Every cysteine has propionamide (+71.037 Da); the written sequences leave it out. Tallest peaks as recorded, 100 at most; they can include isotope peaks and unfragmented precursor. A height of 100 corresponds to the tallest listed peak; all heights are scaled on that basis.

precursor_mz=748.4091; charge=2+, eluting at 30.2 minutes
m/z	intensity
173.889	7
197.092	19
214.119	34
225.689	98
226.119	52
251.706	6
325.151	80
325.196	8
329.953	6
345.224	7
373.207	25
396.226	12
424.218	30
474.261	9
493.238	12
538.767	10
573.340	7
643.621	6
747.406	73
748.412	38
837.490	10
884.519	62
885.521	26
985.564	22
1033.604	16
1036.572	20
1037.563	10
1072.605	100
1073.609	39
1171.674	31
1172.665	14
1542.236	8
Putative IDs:
1. (fo)-APQVSTPTLVEIGR (85%)
2. something else (15%)
PTMs: formylation on the N-terminus | Monoisotopic mass: 1494.8042 Da | Explained intensity: 61% | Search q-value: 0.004 | Neutral mass: 1494.804 Da
Fragment annotation: 345.224 (y3); 474.261 (y4); 573.340 (y5); 884.519 (y8); 985.564 (y9); 1072.605 (y10); 1171.674 (y11); 197.092 (b2); 325.151 (b3); 424.218 (b4); 493.238 (b5-H2O); 396.226 (a4); 748.412 (prec 2+); 226.119 (int PQ); 885.521 (y8 isotope); 1073.609 (y10 isotope)

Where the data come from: Enzymatic digestion was performed using trypsin. Measured on Orbitrap Exploris 240 (HCD).